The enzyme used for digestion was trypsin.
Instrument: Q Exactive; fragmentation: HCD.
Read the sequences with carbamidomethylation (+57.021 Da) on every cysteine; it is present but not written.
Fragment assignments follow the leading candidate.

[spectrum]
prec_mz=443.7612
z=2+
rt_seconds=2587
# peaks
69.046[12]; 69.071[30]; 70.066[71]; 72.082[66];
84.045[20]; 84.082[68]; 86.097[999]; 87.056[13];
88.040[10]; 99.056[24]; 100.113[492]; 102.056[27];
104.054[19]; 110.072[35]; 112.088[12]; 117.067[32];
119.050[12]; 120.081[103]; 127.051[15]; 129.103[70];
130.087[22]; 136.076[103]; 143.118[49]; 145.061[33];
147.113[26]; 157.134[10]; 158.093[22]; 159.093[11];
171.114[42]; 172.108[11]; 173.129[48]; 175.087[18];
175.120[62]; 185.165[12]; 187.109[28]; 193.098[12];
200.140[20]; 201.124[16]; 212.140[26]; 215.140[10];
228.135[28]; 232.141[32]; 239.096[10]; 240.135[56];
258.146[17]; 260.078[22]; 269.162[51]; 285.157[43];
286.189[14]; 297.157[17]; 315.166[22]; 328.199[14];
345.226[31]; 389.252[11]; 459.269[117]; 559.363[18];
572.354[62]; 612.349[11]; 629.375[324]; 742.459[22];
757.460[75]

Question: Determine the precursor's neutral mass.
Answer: It is 885.508 Da, since (m/z − 1.00728) × 2 gives that value.

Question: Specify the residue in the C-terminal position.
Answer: The residue is arginine (R).

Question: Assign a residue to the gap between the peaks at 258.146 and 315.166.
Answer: A gap of 57.020 fits glycine (G), residue mass 57.021.

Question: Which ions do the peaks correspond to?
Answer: 175.120: y1 +R, 232.141: y2 +G, 345.226: y3 +L, 459.269: y4 +N, 572.354: y5 +I, 629.375: y6 +G, 742.459: y7 +I, 145.061: b2 +GS, 258.146: b3 +I, 315.166: b4 +G, 158.093: y1-NH3, 328.199: y3-NH3, 612.349: y6-NH3, 127.051: b2-H2O, 240.135: b3-H2O, 297.157: b4-H2O, 117.067: a2, 143.118: int(IG-CO), 171.114: int(IG), 173.129: int(SI-CO), 200.140: int(IN-CO), 201.124: int(SI), 228.135: int(IN), 285.157: int(GIN), 86.097: imm. L/I, 87.056: imm. N, 112.088: imm. R-NH3

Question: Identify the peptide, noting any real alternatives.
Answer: GSIGINLGR, 0.99

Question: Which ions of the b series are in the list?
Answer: b2, b3 and b4.